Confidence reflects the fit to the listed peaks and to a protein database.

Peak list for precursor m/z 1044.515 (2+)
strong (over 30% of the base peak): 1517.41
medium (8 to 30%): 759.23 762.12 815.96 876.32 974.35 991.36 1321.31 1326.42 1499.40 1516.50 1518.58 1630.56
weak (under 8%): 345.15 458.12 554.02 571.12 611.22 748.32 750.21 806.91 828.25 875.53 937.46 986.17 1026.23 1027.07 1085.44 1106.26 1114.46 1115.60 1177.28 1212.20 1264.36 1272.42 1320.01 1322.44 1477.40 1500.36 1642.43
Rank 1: NVMLLPVGSADDGAHSQNEK[Label:13C(6)]
Est. probability: 0.99
Chemical formula: C80[13C]6H140N26O32S
Cleavages seen: 11 of 19
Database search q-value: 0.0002
From protein: Cytosolic non-specific dipeptidase (Cndp2, Q9D1A2)
Location: 431-450
Taxon: Mus musculus
Neutral mass: 2087.015 Da
Explained peaks: y5 (611.22), y6 (748.32), y8 (876.32), y9 (991.36), y10 (1106.26), y11 (1177.28), y12 (1264.36), y13 (1321.31), y15 (1517.41), y15^2 (759.23), y16 (1630.56), y16^2 (815.96), b3 (345.15), b4 (458.12), b5 (571.12), b12 (1212.20), b15 (1477.40), y9-NH3 (974.35), y15-H2O (1499.40), y16-H2O^2 (806.91), y15-H2O isotope (1500.36), y15 isotope (1518.58)

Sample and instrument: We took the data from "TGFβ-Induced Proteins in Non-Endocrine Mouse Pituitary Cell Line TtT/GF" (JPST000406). The sample analysed here came from Mus musculus. TtT/GF cells SILAC-labelled (light Arg/Lys vs 13C6 Arg/Lys); vehicle (light) mixed with TGFβ or SB431542 (heavy) samples; proteins fractionated into about 24 fractions; LC-MS/MS on LTQ Orbitrap. Protease used: trypsin. Instrument | LTQ Orbitrap. Fragment masses are of low resolution, good to about 0.5 m/z.